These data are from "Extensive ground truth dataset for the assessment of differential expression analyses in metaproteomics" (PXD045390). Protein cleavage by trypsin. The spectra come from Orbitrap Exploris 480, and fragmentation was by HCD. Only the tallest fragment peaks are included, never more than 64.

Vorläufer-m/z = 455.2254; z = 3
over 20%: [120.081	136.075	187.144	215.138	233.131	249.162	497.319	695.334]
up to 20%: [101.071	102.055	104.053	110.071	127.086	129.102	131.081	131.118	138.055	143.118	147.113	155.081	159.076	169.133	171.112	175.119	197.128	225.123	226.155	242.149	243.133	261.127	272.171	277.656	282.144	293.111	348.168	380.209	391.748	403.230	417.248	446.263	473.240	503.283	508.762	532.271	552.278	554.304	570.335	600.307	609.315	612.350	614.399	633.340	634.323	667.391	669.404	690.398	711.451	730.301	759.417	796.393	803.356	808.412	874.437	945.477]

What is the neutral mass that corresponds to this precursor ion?
Result 1362.654 Da; calc: (m/z − 1.00728) × 3.

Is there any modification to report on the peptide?
Yes. The peptide carries the following: oxidation on M1.

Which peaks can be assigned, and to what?
Imm-M = 104.053; Imm-F = 120.081; y1 = 175.119; b2-CH4SO = 197.128; a2 = 233.131; y4++ = 249.162; b2 = 261.127; y2 = 272.171; y6++ = 380.209; y8++ = 473.240; y4 = 497.319; y9++ = 508.762; y10++ = 552.278; y11-NH3++ = 600.307; y5 = 612.350; y6 = 759.417; b8-CH4SO = 803.356; y7 = 874.437; y8 = 945.477

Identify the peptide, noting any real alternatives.
  M(+15.99)LSAADFDPKPR, 99%

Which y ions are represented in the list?
y1, y2, y4, y5, y6, y7, y8, y9 and y10.

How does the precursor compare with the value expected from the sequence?
The m/z should be 455.2273 in theory, so the error is -4.3 ppm.

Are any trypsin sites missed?
There are none.

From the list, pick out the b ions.
b2.